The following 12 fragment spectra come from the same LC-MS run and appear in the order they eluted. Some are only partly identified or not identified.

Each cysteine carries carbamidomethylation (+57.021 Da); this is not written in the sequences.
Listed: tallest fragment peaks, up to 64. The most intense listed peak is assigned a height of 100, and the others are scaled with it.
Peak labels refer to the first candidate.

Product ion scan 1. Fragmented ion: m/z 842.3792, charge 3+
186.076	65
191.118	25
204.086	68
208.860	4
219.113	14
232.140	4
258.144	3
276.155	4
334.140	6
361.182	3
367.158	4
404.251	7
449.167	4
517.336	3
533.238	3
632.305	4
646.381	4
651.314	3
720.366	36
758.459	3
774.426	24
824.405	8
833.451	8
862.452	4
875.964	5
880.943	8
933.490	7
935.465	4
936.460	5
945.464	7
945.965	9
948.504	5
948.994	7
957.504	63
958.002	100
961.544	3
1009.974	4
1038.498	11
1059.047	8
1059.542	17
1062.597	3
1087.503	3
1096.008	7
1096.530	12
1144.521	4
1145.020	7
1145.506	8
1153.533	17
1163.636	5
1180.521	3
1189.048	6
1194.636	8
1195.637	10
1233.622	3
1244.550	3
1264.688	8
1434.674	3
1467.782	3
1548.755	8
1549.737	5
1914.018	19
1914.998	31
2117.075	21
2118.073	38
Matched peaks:
276.155,y2+
404.251,y3+
517.336,y4+
646.381,y5+
862.452,y7+
933.490,y8+
1233.622,y10+
1434.674,y12+
1548.755,y13+
824.405,y14++
880.943,y15++
945.464,y16++
1009.974,y17++
1038.498,y18++
1096.008,y19++
1153.533,y20++
1189.048,y21++
219.113,b2+
334.140,b3+
449.167,b4+
258.144,y2-H2O+
936.460,y16-H2O++
1087.503,y19-NH3++
1144.521,y20-H2O++
1145.020,y20-NH3++
1180.521,b21-H2O++
191.118,a2+
945.965,y16++ 13C
Proposed sequence: FADDGEELVNSNHYATDEIKEK via the M+1 peak, probability 90%
Share of listed intensity explained: 24%
Bonds covered: 17 of 21
Order taken from the database: S11-N12, H13-Y14, T16-D17, E21-K22

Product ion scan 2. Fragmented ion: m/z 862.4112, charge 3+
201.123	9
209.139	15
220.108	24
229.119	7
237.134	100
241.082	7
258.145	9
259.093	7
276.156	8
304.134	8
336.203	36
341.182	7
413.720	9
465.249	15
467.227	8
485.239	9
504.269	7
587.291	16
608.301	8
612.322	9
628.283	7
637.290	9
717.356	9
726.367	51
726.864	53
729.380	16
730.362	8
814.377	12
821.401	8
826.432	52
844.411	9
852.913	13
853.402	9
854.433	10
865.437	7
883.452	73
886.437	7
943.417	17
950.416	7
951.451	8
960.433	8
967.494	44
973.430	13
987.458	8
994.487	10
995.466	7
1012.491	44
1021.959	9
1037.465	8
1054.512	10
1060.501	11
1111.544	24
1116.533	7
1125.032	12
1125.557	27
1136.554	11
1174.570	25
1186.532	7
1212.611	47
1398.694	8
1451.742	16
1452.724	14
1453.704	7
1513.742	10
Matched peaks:
276.156,y2+
504.269,y4+
729.380,y6+
826.432,y7+
413.720,y7++
883.452,y8+
1012.491,y9+
1212.611,y11+
1398.694,y13+
1513.742,y14+
1060.501,y19++
1125.032,y20++
1174.570,y21++
237.134,b2+
336.203,b3+
465.249,b4+
612.322,b5+
814.377,b7+
943.417,b8+
1186.532,b10+
637.290,b11++
258.145,y2-H2O+
865.437,y8-H2O+
994.487,y9-H2O+
995.466,y9-NH3+
1116.533,y20-NH3++
628.283,b11-H2O++
209.139,a2+
201.123,internal SL
229.119,internal VE
Proposed sequence: VHVEFSDEKDSVSLEGPPQEVEK via the M+1 peak, probability 90%
Share of listed intensity explained: 55%
Bonds covered: 16 of 22
Order taken from the database: V1-H2, S6-D7, S13-L14, P18-Q19, E20-V21, E22-K23

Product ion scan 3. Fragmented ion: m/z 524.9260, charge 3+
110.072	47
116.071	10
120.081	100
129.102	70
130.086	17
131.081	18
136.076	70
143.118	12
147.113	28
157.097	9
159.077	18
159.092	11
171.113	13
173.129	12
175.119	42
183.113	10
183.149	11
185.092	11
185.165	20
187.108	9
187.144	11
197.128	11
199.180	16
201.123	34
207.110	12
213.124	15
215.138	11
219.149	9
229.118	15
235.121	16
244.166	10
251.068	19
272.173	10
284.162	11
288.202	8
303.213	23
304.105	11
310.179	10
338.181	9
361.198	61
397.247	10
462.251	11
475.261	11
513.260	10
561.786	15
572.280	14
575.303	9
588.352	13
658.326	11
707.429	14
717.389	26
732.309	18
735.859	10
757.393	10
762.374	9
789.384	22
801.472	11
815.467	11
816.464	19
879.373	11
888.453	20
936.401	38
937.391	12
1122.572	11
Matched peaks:
175.119,y1+
361.198,y2+
789.384,y6+
888.453,y7+
513.260,y8++
1122.572,y9+
561.786,y9++
735.859,y13++
159.077,b2+
131.081,a2+
110.072,immonium H
120.081,immonium F
159.092,immonium W
Proposed sequence: TGGSFPHVVDVDWR via the M+1 peak, probability 99%
Share of listed intensity explained: 32%
Bonds covered: 8 of 13
Order taken from the database: G3-F5, V9-D12

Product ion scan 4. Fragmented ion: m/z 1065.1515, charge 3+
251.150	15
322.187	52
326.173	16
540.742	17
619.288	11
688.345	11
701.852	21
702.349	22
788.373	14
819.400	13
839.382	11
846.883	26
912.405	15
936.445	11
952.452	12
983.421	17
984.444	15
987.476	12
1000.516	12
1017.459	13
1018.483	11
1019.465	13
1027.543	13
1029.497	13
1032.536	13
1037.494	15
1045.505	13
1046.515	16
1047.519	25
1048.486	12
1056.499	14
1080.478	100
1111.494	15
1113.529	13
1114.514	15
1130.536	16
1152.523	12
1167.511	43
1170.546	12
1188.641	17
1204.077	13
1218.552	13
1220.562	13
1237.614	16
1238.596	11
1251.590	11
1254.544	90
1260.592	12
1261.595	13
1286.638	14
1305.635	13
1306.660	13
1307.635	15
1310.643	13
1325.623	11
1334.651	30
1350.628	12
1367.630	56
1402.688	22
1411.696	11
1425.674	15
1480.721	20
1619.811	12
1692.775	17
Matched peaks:
322.187,y2+
839.382,y6+
983.421,y8+
1080.478,y9+
540.742,y9++
1167.511,y10+
1254.544,y11+
1367.630,y12+
1480.721,y13+
1111.494,b10+
912.405,b18++
788.373,b7-CH4SO+
1218.552,b12-CH4SO+
Proposed sequence: GYSFLM(+15.99)HTSAGNDGAGQLLSSPGSCLEDFR via the M+3 peak, probability 85%
Share of listed intensity explained: 38%
Bonds covered: 9 of 29
Order taken from the database: G1-A10, G11-Q17, G23-S24, C25-D28, F29-R30

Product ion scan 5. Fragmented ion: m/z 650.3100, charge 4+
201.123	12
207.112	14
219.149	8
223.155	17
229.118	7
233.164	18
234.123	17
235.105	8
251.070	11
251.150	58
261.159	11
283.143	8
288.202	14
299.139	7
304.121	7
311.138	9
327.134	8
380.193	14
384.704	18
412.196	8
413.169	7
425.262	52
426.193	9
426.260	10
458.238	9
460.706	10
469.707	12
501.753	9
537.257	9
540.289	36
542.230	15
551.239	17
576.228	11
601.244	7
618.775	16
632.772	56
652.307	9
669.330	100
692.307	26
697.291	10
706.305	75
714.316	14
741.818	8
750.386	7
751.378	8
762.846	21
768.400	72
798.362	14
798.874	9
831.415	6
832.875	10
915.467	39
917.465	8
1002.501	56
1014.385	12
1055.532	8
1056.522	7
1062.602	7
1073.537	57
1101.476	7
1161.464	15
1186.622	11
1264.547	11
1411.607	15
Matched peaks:
288.202,y2+
425.262,y3+
540.289,y4+
669.330,y5+
768.400,y6+
384.704,y6++
915.467,y7+
458.238,y7++
1002.501,y8+
501.753,y8++
1073.537,y9+
1186.622,y10+
251.150,b2+
380.193,b3+
714.316,b6+
426.193,b7++
469.707,b8++
1101.476,b9+
551.239,b9++
1264.547,b10+
632.772,b10++
1411.607,b11+
706.305,b11++
762.846,b12++
798.362,b13++
652.307,y5-NH3+
750.386,y6-H2O+
751.378,y6-NH3+
1055.532,y9-H2O+
697.291,b6-NH3+
460.706,b8-H2O++
832.875,b14-H2O++
223.155,a2+
201.123,internal VE-CO
207.112,internal SF-CO
229.118,internal VE
233.164,internal FI-CO
235.105,internal SF
261.159,internal FI
283.143,internal YF-CO
299.139,internal YY-CO
311.138,internal YF
327.134,internal YY
Proposed sequence: LHEGYNHSYYFIASFVEDHIR via the M+1 peak, probability 99%
Share of listed intensity explained: 81%
Bonds covered: 16 of 20
Order taken from the database: L1-H2, G4-N6, I20-R21

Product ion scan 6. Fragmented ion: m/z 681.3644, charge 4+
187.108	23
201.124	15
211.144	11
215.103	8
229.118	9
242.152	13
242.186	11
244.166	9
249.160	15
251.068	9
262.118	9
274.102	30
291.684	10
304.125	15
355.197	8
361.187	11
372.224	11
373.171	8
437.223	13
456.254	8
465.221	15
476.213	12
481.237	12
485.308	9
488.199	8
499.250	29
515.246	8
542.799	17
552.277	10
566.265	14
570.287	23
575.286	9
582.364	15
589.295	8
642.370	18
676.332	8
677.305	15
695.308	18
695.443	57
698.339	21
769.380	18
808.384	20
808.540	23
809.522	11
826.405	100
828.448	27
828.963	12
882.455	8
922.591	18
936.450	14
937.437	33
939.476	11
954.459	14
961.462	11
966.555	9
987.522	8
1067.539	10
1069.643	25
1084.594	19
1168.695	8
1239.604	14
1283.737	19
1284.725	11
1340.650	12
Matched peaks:
499.250,y4+
570.287,y5+
698.339,y6+
769.380,y7+
826.405,y8+
954.459,y9+
1067.539,y10+
1239.604,y12+
1340.650,y13+
242.186,b2+
485.308,b5+
582.364,b6+
291.684,b6++
695.443,b7+
808.540,b8+
1069.643,b11+
1168.695,b12+
1283.737,b13+
642.370,b13++
828.448,b17++
481.237,y4-H2O+
552.277,y5-H2O+
808.384,y8-H2O+
936.450,y9-H2O+
937.437,y9-NH3+
187.108,internal VD-CO
201.124,internal VT
211.144,internal PL
215.103,internal VD
229.118,internal DL
242.152,internal LQ
262.118,internal GGF
274.102,internal TGD
355.197,internal GSPL
361.187,internal GGFV
372.224,internal KVGS
373.171,internal DVTG
Proposed sequence: IKVGSPLIGGFVDVTGDLQGAQAHTEL, probability 75%

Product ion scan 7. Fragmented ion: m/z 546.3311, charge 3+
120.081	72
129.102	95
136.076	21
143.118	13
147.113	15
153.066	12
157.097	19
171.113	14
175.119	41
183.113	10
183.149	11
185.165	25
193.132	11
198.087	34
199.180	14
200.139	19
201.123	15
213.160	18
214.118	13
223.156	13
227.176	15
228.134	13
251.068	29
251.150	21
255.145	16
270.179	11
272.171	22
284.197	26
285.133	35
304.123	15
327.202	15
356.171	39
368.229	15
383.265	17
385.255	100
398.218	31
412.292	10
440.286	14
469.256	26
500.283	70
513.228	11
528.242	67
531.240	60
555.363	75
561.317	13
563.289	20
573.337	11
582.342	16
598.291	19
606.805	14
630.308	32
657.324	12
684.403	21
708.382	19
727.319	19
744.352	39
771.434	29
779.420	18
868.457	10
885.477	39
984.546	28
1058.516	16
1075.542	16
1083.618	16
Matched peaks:
175.119,y1+
385.255,y3+
193.132,y3++
555.363,y5+
684.403,y6+
771.434,y7+
885.477,y8+
984.546,y9+
1083.618,y10+
157.097,b2+
270.179,b3+
327.202,b4+
440.286,b5+
368.229,y3-NH3+
868.457,y8-NH3+
129.102,a2+
412.292,a5+
284.197,internal LGI
383.265,internal VLGI
Proposed sequence: GVLGIIVVNSEGIPIR via the M+1 peak, probability 99%
Share of listed intensity explained: 36%
Bonds covered: 12 of 15
Order taken from the database: G1-V2, G12-I13, P14-I15

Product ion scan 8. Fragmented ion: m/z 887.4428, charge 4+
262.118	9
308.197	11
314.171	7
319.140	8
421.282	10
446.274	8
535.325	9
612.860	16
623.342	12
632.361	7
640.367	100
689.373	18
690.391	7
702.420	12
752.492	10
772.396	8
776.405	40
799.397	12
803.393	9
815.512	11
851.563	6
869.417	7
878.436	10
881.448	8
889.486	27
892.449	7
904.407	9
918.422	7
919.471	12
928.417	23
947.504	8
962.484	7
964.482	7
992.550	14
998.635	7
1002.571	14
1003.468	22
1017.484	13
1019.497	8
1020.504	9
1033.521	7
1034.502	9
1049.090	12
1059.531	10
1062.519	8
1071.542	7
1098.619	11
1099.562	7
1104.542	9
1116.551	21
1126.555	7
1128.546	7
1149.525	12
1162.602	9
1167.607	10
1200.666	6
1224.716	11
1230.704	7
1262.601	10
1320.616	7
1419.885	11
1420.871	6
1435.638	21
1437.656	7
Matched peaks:
446.274,y4+
632.361,y5+
689.373,y6+
776.405,y7+
889.486,y8+
1002.571,y9+
1162.602,y10+
892.449,y23+++
1099.562,b11+
1020.504,b19++
1128.546,b21++
1320.616,b24-NH3++
Proposed sequence: GVGLVCLGDDIHHLPLDDLTN(+0.98)QCLISGWGTLR via the M+1 peak, probability 75% / GVGLVCLGDDIHHLPLDDLTNQCLISGWGTLR via the M+2 peak, probability 5% / GVGLVCLGDDIHHLPLDDLTNQ(+0.98)CLISGWGTLR via the M+1 peak, probability 5%
The 1 Da shift has two readings: isotope or deamidation.

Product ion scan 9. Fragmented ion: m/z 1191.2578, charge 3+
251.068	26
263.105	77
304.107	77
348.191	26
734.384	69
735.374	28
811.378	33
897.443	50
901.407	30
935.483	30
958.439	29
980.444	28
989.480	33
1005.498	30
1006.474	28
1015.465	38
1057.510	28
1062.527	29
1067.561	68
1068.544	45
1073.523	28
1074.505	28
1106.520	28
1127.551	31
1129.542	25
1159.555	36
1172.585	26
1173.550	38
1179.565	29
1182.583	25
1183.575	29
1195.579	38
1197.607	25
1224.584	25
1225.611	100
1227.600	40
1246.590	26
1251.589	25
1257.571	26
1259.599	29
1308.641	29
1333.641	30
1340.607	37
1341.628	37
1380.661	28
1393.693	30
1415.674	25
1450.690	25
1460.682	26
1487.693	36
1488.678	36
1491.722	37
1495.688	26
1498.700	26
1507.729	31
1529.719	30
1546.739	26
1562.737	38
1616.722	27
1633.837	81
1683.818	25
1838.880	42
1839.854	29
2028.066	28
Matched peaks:
734.384,y6+
897.443,y7+
1067.561,y9+
348.191,b3+
1259.599,b11+
1251.589,b22++
811.378,b15-NH3++
958.439,b17-NH3++
Proposed sequence: YALVGIEFNDHPNPAM(+15.99)FEQALQGLYPIGYER via the M+3 peak, probability 35% / YALVGIEFNDHPNPAM(+15.99)FEQALQ(+0.98)GLYPIGYER via the M+2 peak, probability 10% / YALVGIEFNDHPN(+0.98)PAM(+15.99)FEQALQGLYPIGYER via the M+2 peak, probability 5%
The 1 Da shift has two readings: isotope or deamidation.

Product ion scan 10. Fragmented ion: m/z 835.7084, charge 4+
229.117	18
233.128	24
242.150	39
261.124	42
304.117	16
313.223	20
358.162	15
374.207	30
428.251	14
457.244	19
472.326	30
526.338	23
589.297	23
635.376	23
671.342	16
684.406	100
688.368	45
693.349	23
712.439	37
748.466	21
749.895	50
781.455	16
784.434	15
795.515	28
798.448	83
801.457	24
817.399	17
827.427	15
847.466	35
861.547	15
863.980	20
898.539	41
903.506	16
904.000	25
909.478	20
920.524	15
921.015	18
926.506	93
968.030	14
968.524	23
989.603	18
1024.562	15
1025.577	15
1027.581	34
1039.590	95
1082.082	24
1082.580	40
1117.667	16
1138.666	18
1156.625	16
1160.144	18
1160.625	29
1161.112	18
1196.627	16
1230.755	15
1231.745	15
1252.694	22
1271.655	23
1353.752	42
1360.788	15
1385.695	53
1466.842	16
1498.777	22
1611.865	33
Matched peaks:
472.326,y4+
684.406,y6+
798.448,y7+
926.506,y8+
1039.590,y9+
1138.666,y10+
1252.694,y11+
1353.752,y12+
1466.842,y13+
863.980,y15++
920.524,y16++
526.338,b5+
712.439,b7+
898.539,b9+
1027.581,b10+
1156.625,b11+
1271.655,b12+
1385.695,b13+
693.349,b13++
1498.777,b14+
749.895,b14++
1611.865,b15+
909.478,y8-NH3+
1025.577,y18-NH3++
781.455,b8-H2O+
229.117,internal VE
233.128,internal PY-CO
242.150,internal LQ
261.124,internal PY
358.162,internal VEE
374.207,internal IPY
428.251,internal QVLS
589.297,internal PYITN
688.368,internal PYITNV
Proposed sequence: KGQVLSVSVEEDNIIPYITNVLQNPDLALR via the M+2 peak, probability 99%
Share of listed intensity explained: 66%
Bonds covered: 18 of 29
Order taken from the database: K1-L5, S6-V7, S8-V9, P16-Y17, P25-D26, L27-R30

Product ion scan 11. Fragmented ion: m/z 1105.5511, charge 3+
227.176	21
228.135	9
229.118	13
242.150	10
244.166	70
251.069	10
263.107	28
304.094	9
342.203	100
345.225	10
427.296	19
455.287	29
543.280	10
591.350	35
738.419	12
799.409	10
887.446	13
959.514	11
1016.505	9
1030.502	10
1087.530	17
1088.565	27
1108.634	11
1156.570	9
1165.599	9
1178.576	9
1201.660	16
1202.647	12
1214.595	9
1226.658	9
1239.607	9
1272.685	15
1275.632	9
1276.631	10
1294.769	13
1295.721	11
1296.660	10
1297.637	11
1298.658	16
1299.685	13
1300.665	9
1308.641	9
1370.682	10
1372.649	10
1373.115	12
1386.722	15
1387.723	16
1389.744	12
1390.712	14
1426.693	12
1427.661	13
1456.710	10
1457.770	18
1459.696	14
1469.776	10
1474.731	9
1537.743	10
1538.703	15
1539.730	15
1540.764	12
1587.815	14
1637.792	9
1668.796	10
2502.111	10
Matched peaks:
244.166,y2+
543.280,y5+
887.446,y8+
1016.505,y9+
1538.703,y13+
1637.792,y14+
1373.115,y24++
227.176,b2+
342.203,b3+
455.287,b4+
242.150,internal LGA
Proposed sequence: LIDILGAEDDVVMQYVFN(+0.98)M(+15.99)LESEKSPDPK via the M+2 peak, probability 75% / LIDILGAEDDVVMQYVFNM(+15.99)LESEKSPDPK via the M+3 peak, probability 10%
The 1 Da shift has two readings: isotope or deamidation.

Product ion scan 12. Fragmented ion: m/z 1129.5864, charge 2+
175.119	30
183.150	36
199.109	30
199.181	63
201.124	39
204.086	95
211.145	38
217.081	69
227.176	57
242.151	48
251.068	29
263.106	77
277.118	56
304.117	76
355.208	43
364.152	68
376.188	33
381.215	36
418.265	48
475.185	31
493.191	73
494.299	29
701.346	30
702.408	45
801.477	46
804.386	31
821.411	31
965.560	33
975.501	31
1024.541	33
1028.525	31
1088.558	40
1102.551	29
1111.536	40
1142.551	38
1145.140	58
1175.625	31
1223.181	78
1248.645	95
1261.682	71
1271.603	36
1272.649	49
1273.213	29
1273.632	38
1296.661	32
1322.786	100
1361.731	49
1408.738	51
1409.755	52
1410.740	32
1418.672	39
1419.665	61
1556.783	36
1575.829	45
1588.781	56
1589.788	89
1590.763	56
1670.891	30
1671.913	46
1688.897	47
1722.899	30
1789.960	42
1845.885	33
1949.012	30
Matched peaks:
418.265,y4+
702.408,y7+
801.477,y8+
1261.682,y12+
1408.738,y13+
227.176,b2+
701.346,b7+
199.181,a2+
Proposed sequence: LIGQSSDFFSEMIVNAVTAVK via the M+2 peak, probability 90%
Share of listed intensity explained: 14%
Bonds covered: 7 of 20
Order taken from the database: G3-D7, S10-I13, N15-V17, T18-K21

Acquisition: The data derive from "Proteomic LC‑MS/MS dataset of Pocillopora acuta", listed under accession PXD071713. The sample was obtained from Pocillopora acuta. The sample: material: whole larvae (pool of 10); time: stage 4 settler. Proteolysis: trypsin. Data were collected with HCD fragmentation on Q Exactive HF.